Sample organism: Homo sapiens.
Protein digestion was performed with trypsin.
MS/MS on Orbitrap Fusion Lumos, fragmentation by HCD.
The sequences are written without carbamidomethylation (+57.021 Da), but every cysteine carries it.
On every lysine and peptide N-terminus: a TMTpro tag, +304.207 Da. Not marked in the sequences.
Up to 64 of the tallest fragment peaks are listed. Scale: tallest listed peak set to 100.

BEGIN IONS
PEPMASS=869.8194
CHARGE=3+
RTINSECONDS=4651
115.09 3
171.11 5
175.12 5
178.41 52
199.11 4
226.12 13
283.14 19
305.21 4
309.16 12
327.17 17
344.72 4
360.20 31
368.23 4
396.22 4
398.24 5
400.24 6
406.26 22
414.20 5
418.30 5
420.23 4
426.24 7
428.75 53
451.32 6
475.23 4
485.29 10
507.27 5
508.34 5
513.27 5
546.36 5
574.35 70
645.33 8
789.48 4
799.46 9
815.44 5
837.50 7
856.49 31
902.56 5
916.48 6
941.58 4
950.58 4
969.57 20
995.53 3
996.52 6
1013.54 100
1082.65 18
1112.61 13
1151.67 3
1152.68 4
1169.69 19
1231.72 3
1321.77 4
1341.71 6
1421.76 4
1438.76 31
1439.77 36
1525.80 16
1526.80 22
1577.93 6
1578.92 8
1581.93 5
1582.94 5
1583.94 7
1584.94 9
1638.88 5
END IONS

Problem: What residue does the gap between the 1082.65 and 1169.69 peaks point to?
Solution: The gap amounts to 87.04; the matching residue is serine (S) at residue mass 87.03.

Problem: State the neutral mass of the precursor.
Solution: Neutral mass = 3 × (m/z − 1.00728) = 2606.436 Da.

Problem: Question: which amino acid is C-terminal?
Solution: That is arginine (R).

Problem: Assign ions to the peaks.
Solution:
171.11	internal GL
175.12	y1
199.11	internal PT
226.12	internal PQ
283.14	internal PQG
305.21	intact tag
309.16	internal PTQ-H2O
327.17	internal PTQ
360.20	y3
396.22	internal PQGL
406.26	b1
414.20	internal SPTQ
426.24	internal PTQV
475.23	y4
507.27	y10^2
546.36	a3
574.35	b3
645.33	y6
799.46	b5
815.44	y8
856.49	b6
916.48	y9
941.58	a7
969.57	b7
995.53	y10-H2O
996.52	y10-NH3
1013.54	y10
1082.65	b8
1112.61	y11
1151.67	b9-H2O
1152.68	b9-H2O isotope
1169.69	b9
1341.71	y13
1438.76	y14
1439.77	y14 isotope
1525.80	y15
1526.80	y15 isotope
1638.88	y16

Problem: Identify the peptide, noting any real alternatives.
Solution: TPAPQGLLSPTQVPTGLGLDGQR
How sure: very strong
Runners-up: n/a

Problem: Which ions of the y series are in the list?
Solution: y1, y3, y4, y6, y8, y9, y10, y11, y13, y14, y15 and y16.

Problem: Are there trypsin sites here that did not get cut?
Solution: Missed cleavages: none.

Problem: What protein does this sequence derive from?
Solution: CDK5 and ABL1 enzyme substrate 2 (CABLES2, Q9BTV7), residues 97 to 119.

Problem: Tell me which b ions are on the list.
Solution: b1, b3, b5, b6, b7, b8 and b9.